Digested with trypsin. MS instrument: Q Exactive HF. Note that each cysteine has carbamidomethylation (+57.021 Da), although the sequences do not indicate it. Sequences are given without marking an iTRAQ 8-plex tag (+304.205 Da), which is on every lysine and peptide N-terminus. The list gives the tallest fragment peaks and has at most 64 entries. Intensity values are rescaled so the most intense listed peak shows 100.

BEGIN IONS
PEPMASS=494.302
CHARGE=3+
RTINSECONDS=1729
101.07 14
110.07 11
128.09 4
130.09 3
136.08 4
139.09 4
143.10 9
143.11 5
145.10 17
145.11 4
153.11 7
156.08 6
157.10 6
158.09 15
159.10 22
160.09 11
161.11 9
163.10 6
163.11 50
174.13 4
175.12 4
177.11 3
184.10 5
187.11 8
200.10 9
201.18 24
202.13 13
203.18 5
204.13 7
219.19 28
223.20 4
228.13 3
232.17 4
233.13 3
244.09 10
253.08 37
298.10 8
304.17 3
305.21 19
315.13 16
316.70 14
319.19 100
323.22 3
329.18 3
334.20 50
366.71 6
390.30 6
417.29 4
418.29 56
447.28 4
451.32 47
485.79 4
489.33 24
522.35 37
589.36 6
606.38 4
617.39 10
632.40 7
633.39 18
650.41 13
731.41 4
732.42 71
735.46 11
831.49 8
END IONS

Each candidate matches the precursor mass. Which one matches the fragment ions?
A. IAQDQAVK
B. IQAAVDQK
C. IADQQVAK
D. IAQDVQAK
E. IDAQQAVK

IAQDVQAK, listed as D.

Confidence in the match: high
Peak annotations: 732.42 (b4); 418.29 (b1); 451.32 (y1); 522.35 (y2); 489.33 (b2); 305.21 (intact tag); 633.39 (y3-NH3); 315.13 (AQD internal); 101.07 (imm(Q)); 650.41 (y3); 617.39 (b3); 831.49 (b5); 632.40 (y3-H2O); 390.30 (a1)